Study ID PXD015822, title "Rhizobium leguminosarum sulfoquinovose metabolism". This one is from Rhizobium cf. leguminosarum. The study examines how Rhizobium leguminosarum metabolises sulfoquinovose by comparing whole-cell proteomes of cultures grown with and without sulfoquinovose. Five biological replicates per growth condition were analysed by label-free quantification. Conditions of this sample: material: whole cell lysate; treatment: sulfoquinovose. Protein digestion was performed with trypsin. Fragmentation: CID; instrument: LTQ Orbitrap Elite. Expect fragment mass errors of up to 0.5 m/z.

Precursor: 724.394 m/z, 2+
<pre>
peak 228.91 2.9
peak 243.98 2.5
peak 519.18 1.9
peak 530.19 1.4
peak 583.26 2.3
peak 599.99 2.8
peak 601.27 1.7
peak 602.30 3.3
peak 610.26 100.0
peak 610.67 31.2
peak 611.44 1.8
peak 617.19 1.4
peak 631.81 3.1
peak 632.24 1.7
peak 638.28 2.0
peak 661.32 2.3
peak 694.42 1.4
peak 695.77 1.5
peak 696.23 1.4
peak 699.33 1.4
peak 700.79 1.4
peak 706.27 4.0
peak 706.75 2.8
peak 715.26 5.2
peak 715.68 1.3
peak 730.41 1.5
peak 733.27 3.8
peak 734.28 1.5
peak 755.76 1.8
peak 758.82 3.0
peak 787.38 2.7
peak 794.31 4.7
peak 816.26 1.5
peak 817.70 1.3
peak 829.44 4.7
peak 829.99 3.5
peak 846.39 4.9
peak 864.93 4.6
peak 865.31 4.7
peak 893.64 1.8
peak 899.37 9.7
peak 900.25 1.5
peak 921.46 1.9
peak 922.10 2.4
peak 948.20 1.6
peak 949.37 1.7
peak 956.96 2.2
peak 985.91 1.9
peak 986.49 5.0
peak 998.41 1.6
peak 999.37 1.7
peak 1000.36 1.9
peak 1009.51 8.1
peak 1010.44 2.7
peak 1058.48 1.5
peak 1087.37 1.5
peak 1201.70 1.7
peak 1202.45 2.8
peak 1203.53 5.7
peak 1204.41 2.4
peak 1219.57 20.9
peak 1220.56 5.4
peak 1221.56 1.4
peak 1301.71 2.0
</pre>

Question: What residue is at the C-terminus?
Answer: Lysine, written K.

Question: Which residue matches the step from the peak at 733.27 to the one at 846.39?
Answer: That is a gap of 113.12, so it matches leucine or isoleucine (L/I) (residue mass 113.08).

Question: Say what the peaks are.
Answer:
733.27	y6
846.39	y7 +I
1009.51	y8 +Y
1219.57	y10 +PI
610.26	y10++
228.91	b2 +VE
602.30	b5 +PIY
829.44	y7-NH3
1202.45	y10-NH3
734.28	y6 13C
1010.44	y8 13C
1220.56	y10 13C

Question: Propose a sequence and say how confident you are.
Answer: VEPIYITLEGWK (99%)